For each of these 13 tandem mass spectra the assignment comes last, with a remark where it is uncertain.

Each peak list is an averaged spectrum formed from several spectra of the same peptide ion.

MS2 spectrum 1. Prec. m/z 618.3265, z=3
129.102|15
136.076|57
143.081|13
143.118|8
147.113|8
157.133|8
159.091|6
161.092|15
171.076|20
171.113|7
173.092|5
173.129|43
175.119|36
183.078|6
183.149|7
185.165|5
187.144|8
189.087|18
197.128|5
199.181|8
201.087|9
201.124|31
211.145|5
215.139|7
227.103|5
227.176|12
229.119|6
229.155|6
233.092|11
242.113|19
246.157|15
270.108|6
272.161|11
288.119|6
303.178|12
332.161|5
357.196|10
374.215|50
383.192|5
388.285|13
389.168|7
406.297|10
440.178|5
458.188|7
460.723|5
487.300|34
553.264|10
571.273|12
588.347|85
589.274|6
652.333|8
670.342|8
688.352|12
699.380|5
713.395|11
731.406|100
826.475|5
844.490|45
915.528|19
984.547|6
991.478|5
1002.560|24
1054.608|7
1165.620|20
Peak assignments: y6 at 731.406; y5 at 588.347; immonium Y at 136.076; y3 at 374.215; y7 at 844.490; internal SI-CO at 173.129; y1 at 175.119; y4 at 487.300; internal SI at 201.124; y9 at 1002.560; y10 at 1165.620; b2-H2O at 171.076; b3-H2O at 242.113; y8 at 915.528; b2 at 189.087; a2 at 161.092; b7 at 688.352; b6-H2O at 571.273; y2 at 303.178; internal SAL at 272.161; y6-H2O at 713.395; internal AE at 201.087; internal TL-CO at 187.144; b7-H2O at 670.342; b4 at 389.168; internal TL at 215.139; b5-H2O at 458.188; internal AES-H2O at 270.108; internal AE-H2O at 183.078; internal AES at 288.119; y9-H2O at 984.547; b10-H2O at 991.478; y7-H2O at 826.475; internal TL-H2O at 197.128; internal TA at 173.092
Suggested sequence: STAESIVYSALE(me)TLAQR
Match confidence: very high
Chemical formula: C80H133N21O29
Share of listed intensity explained: 77%

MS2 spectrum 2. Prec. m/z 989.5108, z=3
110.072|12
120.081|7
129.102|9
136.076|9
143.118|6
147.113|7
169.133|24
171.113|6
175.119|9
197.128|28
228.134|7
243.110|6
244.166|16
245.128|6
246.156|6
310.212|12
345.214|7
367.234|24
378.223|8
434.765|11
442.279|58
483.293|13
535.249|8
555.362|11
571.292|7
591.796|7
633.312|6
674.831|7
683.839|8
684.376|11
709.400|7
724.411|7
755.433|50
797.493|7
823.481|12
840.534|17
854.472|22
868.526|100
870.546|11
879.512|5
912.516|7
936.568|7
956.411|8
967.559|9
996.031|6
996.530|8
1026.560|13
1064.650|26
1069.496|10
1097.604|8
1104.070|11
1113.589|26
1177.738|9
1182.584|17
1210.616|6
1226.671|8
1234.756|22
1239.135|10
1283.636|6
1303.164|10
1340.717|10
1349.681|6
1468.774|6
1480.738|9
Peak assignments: y4 at 442.279; y10 at 1113.589; b11 at 1182.584; y9 at 1026.560; internal LPV at 310.212; y5 at 555.362; b10 at 1069.496; y12 at 1340.717; y1 at 175.119; b14-NH3 at 1480.738; y11 at 1226.671; b9 at 956.411; b13-H2O++ at 683.839; b10++ at 535.249; y7 at 797.493; y8 at 912.516; b11++ at 591.796; b12 at 1283.636; b3 at 243.110; b12-H2O++ at 633.312; y2 at 246.156
Suggested sequence: AGNDANRQELLTTLQ(deam)NLSNDELLPVAR
Match confidence: high
Chemical formula: C124H208N38O46
Share of listed intensity explained: 30%

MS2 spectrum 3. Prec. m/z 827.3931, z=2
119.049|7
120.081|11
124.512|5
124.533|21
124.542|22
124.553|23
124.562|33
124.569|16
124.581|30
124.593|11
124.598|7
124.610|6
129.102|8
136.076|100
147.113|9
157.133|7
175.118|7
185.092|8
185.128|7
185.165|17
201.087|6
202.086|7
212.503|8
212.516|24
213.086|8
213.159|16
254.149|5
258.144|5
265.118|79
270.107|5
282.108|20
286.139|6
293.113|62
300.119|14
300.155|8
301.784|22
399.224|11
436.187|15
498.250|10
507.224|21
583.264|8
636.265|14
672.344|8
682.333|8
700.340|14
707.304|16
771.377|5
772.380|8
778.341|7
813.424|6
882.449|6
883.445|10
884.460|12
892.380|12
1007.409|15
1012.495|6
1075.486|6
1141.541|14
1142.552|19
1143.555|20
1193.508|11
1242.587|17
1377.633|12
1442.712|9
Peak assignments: b3-H2O at 282.108; b3 at 300.119; immonium F at 120.081; y5 at 682.333; a2 at 185.092; b2 at 213.086; y4 at 583.264; y1 at 175.118; y7 at 882.449
Suggested sequence: DPSLTEESLVTFC(cam)R
Match confidence: high
Chemical formula: C70H112N18O26S
Share of listed intensity explained: 9%

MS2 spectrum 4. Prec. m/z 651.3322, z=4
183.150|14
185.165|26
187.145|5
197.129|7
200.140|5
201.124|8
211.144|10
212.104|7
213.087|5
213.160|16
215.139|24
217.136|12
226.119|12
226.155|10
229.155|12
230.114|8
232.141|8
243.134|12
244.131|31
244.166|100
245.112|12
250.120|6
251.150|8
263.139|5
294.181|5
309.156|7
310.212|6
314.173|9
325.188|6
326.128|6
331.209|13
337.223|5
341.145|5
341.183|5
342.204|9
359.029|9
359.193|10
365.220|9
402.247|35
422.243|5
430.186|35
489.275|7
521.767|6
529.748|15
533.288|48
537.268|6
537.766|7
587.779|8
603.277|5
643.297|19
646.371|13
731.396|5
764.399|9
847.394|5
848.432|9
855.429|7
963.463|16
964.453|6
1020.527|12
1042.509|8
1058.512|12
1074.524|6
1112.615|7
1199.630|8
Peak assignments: y5 at 533.288; y4 at 402.247; a2 at 185.165; b2 at 213.160; y9 at 963.463; y3 at 331.209; y6 at 646.371; y8 at 848.432; b3 at 342.204; y2 at 232.141; b4 at 489.275; y9 iso1 at 964.453; b6 at 731.396; internal KPD at 341.183
Suggested sequence: IVEFIEKPDEPQTLDSDLMAVGR
Match confidence: very high
Chemical formula: C114H184N28O39S
Share of listed intensity explained: 27%

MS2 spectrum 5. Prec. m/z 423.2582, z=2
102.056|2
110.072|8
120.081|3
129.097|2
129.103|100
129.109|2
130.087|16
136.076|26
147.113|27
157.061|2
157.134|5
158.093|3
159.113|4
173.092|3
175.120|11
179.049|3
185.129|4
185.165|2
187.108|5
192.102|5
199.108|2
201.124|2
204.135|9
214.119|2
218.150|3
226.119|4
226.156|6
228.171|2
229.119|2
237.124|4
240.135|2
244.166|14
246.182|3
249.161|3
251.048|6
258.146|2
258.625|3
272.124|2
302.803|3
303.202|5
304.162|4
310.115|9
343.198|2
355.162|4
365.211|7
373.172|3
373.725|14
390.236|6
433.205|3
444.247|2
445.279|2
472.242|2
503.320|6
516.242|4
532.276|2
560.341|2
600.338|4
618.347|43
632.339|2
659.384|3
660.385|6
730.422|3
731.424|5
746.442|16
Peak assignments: y1-H2O at 129.103; y6 at 618.347; y1 at 147.113; y7 at 746.442; y1-NH3 at 130.087; y7++ at 373.725; y7-NH3++ at 365.211; y5 at 503.320; y4 at 390.236; y4-NH3++ at 187.108; y3 at 303.202; b6 at 600.338; internal DLSG at 373.172; y2 at 246.182; internal LSG at 258.146; internal KDLS at 444.247; b2 at 228.171; b3 at 343.198; internal LSG-H2O at 240.135
Suggested sequence: VKDLSGVK
Match confidence: very high
Chemical formula: C37H68N10O12
Share of listed intensity explained: 57%

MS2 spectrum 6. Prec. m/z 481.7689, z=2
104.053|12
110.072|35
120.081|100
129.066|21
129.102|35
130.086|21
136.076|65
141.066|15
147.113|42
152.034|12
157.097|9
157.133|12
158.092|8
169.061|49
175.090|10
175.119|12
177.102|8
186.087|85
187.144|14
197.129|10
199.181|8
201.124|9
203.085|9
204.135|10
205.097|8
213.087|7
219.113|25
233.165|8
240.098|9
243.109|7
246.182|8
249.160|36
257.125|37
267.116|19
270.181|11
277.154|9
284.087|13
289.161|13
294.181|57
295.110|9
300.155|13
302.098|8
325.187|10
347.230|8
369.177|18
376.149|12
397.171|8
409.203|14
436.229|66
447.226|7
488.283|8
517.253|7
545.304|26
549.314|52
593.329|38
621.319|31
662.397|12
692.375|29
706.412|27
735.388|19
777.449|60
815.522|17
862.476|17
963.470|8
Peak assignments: immonium F at 120.081; b2 at 186.087; y7 at 777.449; y2 at 294.181; b2-NH3 at 169.061; y1 at 147.113; y5 at 593.329; b3 at 257.125; y1-H2O at 129.102; y6 at 706.412; y1-NH3 at 130.086; y3 at 409.203; internal IAD at 300.155; b3-NH3 at 240.098; y2-NH3 at 277.154; a2 at 158.092; internal IADF at 447.226
Suggested sequence: GQALIADFK
Match confidence: very high
Chemical formula: C44H71N11O13
Share of listed intensity explained: 44%

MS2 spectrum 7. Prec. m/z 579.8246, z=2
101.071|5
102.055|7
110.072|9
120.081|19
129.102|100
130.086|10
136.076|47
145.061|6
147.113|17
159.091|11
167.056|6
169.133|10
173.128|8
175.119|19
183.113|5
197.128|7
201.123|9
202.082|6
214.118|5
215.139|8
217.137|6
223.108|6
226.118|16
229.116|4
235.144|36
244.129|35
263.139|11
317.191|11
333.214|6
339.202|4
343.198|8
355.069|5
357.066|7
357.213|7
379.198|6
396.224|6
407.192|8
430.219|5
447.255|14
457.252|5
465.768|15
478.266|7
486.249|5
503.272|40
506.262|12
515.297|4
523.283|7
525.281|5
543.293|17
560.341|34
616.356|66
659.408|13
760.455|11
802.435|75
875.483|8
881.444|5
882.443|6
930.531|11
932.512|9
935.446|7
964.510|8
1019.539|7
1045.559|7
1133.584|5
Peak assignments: y6 at 802.435; y5 at 616.356; y4 at 503.272; y1 at 175.119; b4 at 543.293; y7++ at 465.768; y3 at 317.191; y7 at 930.531; immonium W at 159.091; a2 at 201.123; y8++ at 523.283; b3 at 357.213; y8 at 1045.559; b4-H2O at 525.281; b7++ at 457.252; y4-NH3 at 486.249; a4 at 515.297; b3-H2O at 339.202; b2 at 229.116
Suggested sequence: LDKWLWAAR
Match confidence: very high
Chemical formula: C56H83N15O12
Share of listed intensity explained: 36%

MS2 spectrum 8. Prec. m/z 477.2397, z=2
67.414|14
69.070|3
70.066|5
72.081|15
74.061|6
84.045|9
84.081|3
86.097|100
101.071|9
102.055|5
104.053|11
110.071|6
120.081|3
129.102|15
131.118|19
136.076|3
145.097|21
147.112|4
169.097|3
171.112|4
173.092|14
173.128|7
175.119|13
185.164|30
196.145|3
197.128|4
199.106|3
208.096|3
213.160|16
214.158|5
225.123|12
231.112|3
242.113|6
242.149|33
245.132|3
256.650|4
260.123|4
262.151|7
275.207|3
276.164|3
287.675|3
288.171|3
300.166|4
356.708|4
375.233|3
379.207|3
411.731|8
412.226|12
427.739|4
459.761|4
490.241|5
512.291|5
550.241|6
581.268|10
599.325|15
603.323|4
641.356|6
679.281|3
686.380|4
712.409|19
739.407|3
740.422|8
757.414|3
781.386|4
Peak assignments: immonium L/I at 86.097; a2 at 145.097; b2 at 173.092; y1 at 175.119; immonium M at 104.053; y5 at 581.268; a1 at 74.061; b3-H2O at 242.113; b3 at 260.123; y7 at 781.386; y2 at 276.164
Suggested sequence: TASISMSTR
Match confidence: very high
Chemical formula: C37H68N12O15S
Share of listed intensity explained: 33%

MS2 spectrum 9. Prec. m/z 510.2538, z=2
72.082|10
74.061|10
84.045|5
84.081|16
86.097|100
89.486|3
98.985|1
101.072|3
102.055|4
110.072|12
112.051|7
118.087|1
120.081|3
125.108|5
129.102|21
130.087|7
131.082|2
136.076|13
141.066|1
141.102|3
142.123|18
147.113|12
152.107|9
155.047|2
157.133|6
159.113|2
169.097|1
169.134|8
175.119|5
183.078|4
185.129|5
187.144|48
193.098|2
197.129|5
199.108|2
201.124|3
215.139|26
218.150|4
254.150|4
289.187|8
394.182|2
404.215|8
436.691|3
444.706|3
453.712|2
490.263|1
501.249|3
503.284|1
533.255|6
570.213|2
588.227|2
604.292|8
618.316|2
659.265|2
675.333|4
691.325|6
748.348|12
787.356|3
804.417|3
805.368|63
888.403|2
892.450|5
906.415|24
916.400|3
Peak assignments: immonium L/I at 86.097; y9 at 805.368; a2 at 187.144; b2 at 215.139; y10 at 906.415; y1-H2O at 129.102; immonium K-NH3 at 84.081; y1 at 147.113; y8 at 748.348; immonium T at 74.061; y3 at 289.187; y4 at 404.215; y6 at 604.292; y1-NH3 at 130.087; y7 at 691.325; y5 at 533.255; b2-H2O at 197.129; immonium E-H2O at 84.045; immonium E at 102.055; b3-H2O at 254.150; y2 at 218.150; prec-H2O++ at 501.249; y2-NH3 at 201.124; y10-H2O++ at 444.706; y9-H2O at 787.356; y10-H2O at 888.403; y10++ at 453.712; y9-H2O++ at 394.182
Suggested sequence: LTGGSAEDAAK
Match confidence: moderate
Not ruled out: LTGGSAEN(deam)AAK, very low

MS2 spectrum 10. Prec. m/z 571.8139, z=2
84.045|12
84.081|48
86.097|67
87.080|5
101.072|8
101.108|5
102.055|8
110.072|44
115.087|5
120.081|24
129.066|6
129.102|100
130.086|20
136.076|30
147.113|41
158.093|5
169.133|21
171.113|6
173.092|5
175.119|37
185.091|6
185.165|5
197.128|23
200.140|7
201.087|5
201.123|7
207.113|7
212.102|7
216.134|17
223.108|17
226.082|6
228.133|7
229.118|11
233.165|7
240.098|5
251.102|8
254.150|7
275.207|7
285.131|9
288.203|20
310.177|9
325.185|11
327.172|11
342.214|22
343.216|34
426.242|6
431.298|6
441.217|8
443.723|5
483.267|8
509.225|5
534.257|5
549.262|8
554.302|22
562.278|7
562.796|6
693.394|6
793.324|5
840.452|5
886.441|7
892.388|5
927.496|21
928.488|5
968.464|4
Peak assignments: y1-H2O at 129.102; immonium K-NH3 at 84.081; y1 at 147.113; immonium F at 120.081; y8 at 927.496; y1-NH3 at 130.086; b2 at 216.134; y2 at 275.207; y6 at 693.394; y4 at 431.298; y8 iso1 at 928.488; immonium K at 101.108
Suggested sequence: SKSFFDGVKK
Match confidence: very high
Chemical formula: C53H83N13O15
Share of listed intensity explained: 33%

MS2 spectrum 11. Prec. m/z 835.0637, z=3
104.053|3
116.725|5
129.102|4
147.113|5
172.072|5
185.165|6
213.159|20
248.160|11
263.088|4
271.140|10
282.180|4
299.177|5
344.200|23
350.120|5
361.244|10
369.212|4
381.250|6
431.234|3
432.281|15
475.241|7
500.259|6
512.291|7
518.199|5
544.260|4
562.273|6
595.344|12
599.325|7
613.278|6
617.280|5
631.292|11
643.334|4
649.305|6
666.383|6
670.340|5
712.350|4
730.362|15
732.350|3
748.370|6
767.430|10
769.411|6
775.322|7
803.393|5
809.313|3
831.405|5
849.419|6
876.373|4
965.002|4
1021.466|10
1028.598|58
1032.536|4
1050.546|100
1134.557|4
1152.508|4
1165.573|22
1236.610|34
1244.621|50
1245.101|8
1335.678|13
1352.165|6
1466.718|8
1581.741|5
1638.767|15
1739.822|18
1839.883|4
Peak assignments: y10 at 1050.546; y12 at 1236.610; b3 at 344.200; y11 at 1165.573; b2 at 213.159; y4 at 432.281; b7-H2O at 730.362; y13 at 1335.678; y5 at 595.344; y2 at 248.160; b6-H2O at 631.292; y7 at 767.430; b10 at 1021.466; y3 at 361.244; b4 at 475.241; y6 at 666.383; b6 at 649.305; a2 at 185.165; b8 at 849.419; b5 at 562.273; b7 at 748.370; y1 at 147.113; internal MMS at 350.120; b8-H2O at 831.405; b5-H2O at 544.260; y1-H2O at 129.102; y10-H2O at 1032.536; internal MM at 263.088; immonium M at 104.053
Suggested sequence: IVMMSSVTGDM(ox)VADPGETAYALTK
Match confidence: very high
Chemical formula: C106H175N25O38S3
Share of listed intensity explained: 56%

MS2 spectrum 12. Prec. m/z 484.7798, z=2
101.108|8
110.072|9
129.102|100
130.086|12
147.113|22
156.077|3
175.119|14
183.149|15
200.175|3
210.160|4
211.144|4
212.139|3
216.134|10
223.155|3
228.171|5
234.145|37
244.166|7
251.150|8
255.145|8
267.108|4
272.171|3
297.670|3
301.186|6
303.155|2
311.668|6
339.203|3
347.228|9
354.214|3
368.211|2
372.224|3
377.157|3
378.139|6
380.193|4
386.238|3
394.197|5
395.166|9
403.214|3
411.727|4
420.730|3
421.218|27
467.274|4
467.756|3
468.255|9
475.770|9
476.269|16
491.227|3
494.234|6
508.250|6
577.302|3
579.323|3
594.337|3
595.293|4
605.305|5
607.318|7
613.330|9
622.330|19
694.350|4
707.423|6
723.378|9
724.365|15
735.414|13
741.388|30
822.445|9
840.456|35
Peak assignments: y1-H2O at 129.102; y2 at 234.145; y7 at 840.456; y6 at 741.388; y1 at 147.113; b5 at 622.330; prec-NH3++ at 476.269; y6-NH3 at 724.365; b6 at 735.414; y1-NH3 at 130.086; y2-H2O at 216.134; y6-H2O at 723.378; b7 at 822.445; immonium H at 110.072; y5 at 613.330; internal QEH at 395.166; y3 at 347.228; prec-H2O++ at 475.770; a1 at 101.108; internal HL at 251.150; internal VQEH at 494.234; internal QEHL at 508.250; a6 at 707.423; b5++ at 311.668; b5-NH3 at 605.305; b2 at 228.171; b2-NH3 at 211.144; b7++ at 411.727; internal EHL at 380.193; b2-H2O at 210.160; internal EH at 267.108; b3-NH3 at 339.203; y7++ at 420.730; b7-NH3++ at 403.214; a5 at 594.337; a2 at 200.175; internal QEH-H2O at 377.157; internal HL-CO at 223.155; b5-NH3++ at 303.155; b6++ at 368.211
Suggested sequence: KVQEHLSK
Match confidence: very high
Chemical formula: C42H73N13O13
Share of listed intensity explained: 76%

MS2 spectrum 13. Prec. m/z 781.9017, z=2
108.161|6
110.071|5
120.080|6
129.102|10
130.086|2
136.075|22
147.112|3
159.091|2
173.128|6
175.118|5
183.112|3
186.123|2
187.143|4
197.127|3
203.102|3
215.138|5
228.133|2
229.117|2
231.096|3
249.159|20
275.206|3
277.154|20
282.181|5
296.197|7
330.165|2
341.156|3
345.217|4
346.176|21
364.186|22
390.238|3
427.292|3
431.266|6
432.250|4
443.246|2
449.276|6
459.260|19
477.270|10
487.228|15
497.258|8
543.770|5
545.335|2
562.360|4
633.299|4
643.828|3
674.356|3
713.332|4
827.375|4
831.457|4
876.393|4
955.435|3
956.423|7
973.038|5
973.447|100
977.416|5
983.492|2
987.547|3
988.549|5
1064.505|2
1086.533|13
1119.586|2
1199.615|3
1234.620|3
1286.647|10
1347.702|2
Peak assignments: y7 at 973.447; immonium Y at 136.075; b3 at 364.186; b3-H2O at 346.176; b2 at 277.154; a2 at 249.159; b4-H2O at 459.260; y7++ at 487.228; y8 at 1086.533; b4 at 477.270; y10 at 1286.647; y3 at 497.258; y7-NH3 at 956.423; a4 at 449.276; immonium H at 110.071; y8++ at 543.770; internal PYTDR at 633.299; y6 at 876.393; y5 at 713.332; internal PYTDRH(cam) at 827.375; y10++ at 643.828; y7-H2O at 955.435; y9 at 1199.615; y2 at 341.156; internal LSLL at 427.292
Suggested sequence: YLSLLPYTDRH(cam)Q
Match confidence: very high
Chemical formula: C71H107N19O21
Share of listed intensity explained: 70%

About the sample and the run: The specimen is from Escherichia coli. Method used for fragmentation: HCD.